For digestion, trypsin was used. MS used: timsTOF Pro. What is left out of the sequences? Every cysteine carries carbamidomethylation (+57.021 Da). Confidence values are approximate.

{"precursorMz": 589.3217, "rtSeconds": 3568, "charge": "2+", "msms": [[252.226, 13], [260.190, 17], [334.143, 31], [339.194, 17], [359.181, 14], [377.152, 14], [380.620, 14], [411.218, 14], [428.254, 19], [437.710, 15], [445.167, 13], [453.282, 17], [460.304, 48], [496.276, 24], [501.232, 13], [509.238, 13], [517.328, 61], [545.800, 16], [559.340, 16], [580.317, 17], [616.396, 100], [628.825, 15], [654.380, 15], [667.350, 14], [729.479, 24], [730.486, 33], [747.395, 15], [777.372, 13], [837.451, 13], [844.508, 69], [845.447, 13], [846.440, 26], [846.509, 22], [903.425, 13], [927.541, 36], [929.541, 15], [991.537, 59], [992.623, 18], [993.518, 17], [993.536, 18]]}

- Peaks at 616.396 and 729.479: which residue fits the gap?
  That is a gap of 113.083, so it matches leucine or isoleucine (L/I) (residue mass 113.084).

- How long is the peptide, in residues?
  Residue count: 11.

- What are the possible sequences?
  SVM[+15.9949]DLVGSILK
Assignment confidence: high, 99%
Alternative assignments: none close

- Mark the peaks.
  y2	260.190
b3	334.143
y4	460.304
y9^2	496.276
y5	517.328
y10^2	545.800
p-18^2	580.317
y6	616.396
y7	729.479
y8	844.508
y9-64	927.541
y9	991.537

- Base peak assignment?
  The ion at m/z 616.396 is y6, corresponding to the last 6 residues (VGSILK), charge 1+.

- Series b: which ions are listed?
  b3.